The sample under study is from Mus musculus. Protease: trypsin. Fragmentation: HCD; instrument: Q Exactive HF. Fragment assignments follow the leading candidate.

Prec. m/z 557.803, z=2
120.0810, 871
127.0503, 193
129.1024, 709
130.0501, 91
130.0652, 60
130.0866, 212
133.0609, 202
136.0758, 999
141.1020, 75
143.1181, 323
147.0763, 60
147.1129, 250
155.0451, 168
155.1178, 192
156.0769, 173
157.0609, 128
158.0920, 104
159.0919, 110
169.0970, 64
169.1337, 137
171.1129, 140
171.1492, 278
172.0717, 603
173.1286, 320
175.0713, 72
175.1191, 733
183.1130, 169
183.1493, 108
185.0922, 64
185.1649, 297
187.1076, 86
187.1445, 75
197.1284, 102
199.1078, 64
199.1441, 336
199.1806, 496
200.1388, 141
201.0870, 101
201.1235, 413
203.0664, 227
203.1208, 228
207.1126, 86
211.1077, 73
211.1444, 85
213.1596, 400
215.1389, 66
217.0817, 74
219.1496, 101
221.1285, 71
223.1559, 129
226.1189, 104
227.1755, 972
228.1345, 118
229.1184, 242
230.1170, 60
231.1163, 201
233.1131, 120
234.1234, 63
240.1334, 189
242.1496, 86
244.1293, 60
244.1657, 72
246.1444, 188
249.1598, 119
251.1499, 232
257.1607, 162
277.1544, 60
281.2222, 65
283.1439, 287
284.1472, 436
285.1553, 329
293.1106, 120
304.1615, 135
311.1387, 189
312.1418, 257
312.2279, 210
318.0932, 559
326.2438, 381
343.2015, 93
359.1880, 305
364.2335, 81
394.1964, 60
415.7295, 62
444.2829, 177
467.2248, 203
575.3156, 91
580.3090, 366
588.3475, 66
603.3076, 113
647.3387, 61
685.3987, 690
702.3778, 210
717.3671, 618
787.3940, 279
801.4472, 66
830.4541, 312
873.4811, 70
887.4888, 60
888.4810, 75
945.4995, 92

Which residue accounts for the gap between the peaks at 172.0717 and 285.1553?
The gap comes to 113.0836. The residue that fits is leucine or isoleucine (L/I), residue mass 113.0841.

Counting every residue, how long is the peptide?
9 residues long.

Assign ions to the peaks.
mz,ion
175.1191,y1
304.1615,y2
467.2248,y3
580.3090,y4
717.3671,y5
359.1880,y5²⁺
830.4541,y6
415.7295,y6²⁺
172.0717,b2
285.1553,b3
158.0920,y1-NH3
155.0451,b2-NH3
257.1607,a3
364.2335,int. ILH
136.0758,imm(Y)

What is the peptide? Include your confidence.
GNILHLYER [0.99]